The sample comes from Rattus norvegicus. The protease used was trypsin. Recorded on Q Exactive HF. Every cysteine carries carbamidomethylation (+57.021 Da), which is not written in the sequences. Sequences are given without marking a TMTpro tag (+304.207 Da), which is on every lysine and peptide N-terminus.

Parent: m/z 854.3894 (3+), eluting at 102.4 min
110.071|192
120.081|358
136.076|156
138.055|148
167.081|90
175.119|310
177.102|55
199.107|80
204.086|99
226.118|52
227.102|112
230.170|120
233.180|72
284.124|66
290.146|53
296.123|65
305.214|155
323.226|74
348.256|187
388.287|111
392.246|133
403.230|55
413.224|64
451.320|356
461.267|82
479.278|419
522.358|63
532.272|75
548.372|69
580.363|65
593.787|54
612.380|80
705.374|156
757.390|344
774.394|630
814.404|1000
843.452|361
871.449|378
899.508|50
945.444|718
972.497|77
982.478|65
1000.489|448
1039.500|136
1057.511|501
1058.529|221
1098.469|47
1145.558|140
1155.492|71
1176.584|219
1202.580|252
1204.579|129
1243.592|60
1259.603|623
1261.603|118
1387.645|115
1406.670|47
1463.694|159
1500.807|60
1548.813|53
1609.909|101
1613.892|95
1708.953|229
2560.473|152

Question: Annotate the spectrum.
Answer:
Imm-F 120.081
y1 175.119
int PE-CO 199.107
int PQ 226.118
int PE 227.102
int PEG 284.124
y2 290.146
cleaved tag 305.214
b1 392.246
y3 403.230
b2-H2O 461.267
b2 479.278
y4 532.272
b4 705.374
y6 757.390
b5-H3PO4 774.394
y7 814.404
b6-H3PO4 871.449
y8 945.444
b7-H3PO4 1000.489
b8-H3PO4 1057.511
y9 1058.529
b7 1098.469
y10 1145.558
b8 1155.492
y11 1202.580
b9-H3PO4 1204.579
y12 1259.603
b10-H3PO4 1261.603
y13 1406.670
y14 1463.694

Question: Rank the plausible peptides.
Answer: SSPES[+79.9663]PEGFGGSLMGPQELDR [99%]

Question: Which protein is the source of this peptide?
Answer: Acyl-CoA-binding domain-containing protein 4 (Acbd4, Q6DGF9), residues 234 to 254.

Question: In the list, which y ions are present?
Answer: y1, y2, y3, y4, y6, y7, y8, y9, y10, y11, y12, y13 and y14.